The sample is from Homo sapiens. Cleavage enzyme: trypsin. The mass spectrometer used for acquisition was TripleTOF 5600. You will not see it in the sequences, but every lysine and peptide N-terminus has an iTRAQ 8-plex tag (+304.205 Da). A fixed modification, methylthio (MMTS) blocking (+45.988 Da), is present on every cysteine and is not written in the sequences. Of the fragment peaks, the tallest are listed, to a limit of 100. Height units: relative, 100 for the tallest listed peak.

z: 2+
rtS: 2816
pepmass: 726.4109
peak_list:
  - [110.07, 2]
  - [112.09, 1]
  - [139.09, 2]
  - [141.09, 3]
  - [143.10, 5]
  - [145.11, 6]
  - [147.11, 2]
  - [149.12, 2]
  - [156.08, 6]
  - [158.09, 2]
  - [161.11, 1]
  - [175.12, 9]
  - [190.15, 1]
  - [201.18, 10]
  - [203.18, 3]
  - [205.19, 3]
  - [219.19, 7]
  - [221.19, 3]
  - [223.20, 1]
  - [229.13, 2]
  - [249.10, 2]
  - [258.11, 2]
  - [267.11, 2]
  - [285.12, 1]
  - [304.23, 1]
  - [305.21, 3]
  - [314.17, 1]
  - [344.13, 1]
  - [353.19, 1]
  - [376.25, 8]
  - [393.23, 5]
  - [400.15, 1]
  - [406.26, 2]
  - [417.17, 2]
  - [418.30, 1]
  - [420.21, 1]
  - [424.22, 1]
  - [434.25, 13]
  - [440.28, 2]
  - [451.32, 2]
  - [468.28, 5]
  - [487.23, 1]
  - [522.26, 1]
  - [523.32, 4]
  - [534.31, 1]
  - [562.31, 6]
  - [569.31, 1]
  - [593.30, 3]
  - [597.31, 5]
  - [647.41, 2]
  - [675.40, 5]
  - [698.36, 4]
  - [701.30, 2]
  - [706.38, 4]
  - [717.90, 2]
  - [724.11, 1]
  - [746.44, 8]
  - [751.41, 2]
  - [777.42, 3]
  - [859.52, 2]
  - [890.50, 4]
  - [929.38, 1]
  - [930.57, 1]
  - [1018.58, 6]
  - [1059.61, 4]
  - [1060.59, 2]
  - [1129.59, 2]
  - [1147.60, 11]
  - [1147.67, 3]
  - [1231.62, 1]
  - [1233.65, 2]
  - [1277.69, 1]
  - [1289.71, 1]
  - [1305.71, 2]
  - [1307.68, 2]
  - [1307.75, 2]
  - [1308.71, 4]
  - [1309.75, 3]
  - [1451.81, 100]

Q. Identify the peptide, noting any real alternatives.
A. EQLAIAEFAR
Estimated probability: 99%
Alternatives: none close

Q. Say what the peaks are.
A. 175.12 (y1), 393.23 (y3), 522.26 (y4), 593.30 (y5), 706.38 (y6), 777.42 (y7), 890.50 (y8), 1018.58 (y9), 434.25 (b1), 562.31 (b2), 675.40 (b3), 746.44 (b4), 859.52 (b5), 930.57 (b6), 1059.61 (b7), 1277.69 (b9), 158.09 (y1-NH3), 229.13 (y2-NH3), 406.26 (a1), 647.41 (a3), 717.90 (precursor-NH3(2+)), 1451.81 (precursor), 314.17 (internal-IAE), 112.09 (imm. R-NH3), 305.21 (whole tag)

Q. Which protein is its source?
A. T-complex protein 1 subunit alpha (TCP1, P17987), residues 434 to 443.

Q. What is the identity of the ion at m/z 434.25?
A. The ion b1 accounts for m/z 434.25: the first residue (E), charge 1+.

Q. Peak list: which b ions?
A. b1, b2, b3, b4, b5, b6, b7 and b9.